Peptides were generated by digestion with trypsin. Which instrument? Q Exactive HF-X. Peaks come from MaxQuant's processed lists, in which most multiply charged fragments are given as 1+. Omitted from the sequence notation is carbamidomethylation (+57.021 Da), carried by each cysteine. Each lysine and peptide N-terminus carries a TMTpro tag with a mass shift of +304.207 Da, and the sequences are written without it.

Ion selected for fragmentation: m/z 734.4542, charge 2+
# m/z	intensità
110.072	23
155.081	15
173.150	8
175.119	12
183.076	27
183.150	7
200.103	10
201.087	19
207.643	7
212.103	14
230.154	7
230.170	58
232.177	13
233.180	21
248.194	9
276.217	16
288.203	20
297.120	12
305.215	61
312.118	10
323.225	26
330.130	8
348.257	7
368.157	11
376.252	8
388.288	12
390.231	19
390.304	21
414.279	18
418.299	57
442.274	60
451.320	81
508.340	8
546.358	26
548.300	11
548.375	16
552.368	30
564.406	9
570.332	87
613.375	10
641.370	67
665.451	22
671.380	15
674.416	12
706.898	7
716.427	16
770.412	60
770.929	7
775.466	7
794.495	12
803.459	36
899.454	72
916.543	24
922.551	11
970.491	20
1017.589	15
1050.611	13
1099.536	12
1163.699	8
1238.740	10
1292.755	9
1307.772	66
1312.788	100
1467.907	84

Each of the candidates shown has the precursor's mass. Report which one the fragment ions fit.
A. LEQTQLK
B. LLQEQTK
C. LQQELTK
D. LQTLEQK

C - LQQELTK.

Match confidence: 0.99
Peaks accounted for:
451.320	y1
552.368	y2
665.451	y3
794.495	y4
922.551	y5
1050.611	y6
418.299	b1
546.358	b2
674.416	b3
803.459	b4
916.543	b5
1017.589	b6
390.304	a1
775.466	a4
1467.907	p
305.215	intact tag